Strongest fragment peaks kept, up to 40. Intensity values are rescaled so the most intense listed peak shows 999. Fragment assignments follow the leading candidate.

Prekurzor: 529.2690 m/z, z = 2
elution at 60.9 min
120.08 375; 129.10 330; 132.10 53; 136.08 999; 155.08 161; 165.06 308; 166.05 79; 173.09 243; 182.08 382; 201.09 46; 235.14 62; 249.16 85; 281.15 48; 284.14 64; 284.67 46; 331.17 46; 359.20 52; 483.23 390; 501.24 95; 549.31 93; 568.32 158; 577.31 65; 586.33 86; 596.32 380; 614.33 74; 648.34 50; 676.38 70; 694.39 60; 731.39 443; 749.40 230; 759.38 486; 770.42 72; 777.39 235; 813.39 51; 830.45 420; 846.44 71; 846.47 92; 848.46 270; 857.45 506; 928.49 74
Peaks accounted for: 182.08 (y1 +Y); 281.15 (y2 +V); 770.42 (y6); 857.45 (y7 +S); 928.49 (y8 +A); 201.09 (b2 +EA); 501.24 (b5 +SGR); 614.33 (b6 +I); 777.39 (b7 +Y); 483.23 (b5-H2O); 596.32 (b6-H2O); 759.38 (b7-H2O); 173.09 (a2); 586.33 (a6); 749.40 (a7); 136.08 (Imm-Y)
Top candidate: EASGRIYVY
Conf.: 99%
Modifications: none
Intensity explained: 55%
Order not shown by the fragments: G4-R5

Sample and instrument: This sample is of Homo sapiens origin. Sample conditions: material: lung tumor tissue; clinical group: non-small cell lung carcinoma; extract: MHC class I immunoprecipitation (W6/32), eluted peptides. The analysis was done without digesting the sample with a protease. The mass spectrometer was orbitrap.